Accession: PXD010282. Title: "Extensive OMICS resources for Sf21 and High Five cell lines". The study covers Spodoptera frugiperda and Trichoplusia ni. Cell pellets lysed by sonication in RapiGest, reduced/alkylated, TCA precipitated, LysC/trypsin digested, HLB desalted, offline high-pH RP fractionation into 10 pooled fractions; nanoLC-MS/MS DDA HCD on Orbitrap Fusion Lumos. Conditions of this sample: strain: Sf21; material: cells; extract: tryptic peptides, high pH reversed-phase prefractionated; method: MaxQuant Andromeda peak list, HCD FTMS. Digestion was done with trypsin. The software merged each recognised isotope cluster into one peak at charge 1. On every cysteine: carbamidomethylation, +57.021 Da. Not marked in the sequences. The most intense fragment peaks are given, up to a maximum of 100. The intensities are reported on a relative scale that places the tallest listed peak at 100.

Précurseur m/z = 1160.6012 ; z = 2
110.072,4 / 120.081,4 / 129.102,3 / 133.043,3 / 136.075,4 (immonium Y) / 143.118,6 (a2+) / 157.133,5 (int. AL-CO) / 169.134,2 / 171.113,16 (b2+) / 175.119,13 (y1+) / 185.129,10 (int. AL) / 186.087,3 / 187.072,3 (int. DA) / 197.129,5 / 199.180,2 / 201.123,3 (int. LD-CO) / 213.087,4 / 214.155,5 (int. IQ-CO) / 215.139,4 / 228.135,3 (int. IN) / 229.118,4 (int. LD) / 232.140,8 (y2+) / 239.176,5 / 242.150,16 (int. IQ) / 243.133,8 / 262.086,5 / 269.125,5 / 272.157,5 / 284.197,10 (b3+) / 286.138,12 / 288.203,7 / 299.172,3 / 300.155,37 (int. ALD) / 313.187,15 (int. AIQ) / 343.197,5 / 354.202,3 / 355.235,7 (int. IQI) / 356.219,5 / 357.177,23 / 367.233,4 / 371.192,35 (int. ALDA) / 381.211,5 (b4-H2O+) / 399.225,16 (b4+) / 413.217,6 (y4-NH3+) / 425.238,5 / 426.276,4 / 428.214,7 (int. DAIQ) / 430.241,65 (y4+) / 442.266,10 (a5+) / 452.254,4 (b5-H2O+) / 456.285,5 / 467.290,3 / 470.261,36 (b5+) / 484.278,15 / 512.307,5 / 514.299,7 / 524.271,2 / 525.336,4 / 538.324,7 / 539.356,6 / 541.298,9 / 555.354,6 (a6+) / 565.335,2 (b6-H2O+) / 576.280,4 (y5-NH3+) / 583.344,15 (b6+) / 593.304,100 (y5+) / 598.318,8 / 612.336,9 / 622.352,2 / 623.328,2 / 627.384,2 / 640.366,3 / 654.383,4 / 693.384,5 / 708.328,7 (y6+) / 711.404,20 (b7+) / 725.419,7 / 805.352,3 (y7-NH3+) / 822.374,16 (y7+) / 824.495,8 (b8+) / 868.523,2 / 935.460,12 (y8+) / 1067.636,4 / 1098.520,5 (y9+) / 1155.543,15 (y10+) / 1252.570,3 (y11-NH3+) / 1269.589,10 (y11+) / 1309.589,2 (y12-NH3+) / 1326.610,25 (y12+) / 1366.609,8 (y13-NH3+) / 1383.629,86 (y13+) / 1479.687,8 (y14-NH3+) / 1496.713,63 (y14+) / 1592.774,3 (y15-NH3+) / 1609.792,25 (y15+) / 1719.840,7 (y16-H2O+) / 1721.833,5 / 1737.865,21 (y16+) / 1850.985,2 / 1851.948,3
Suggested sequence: VALDAIQILGGNGYINDYPTGR 99%
Mods: none; Chemical formula: C103H162N28O33; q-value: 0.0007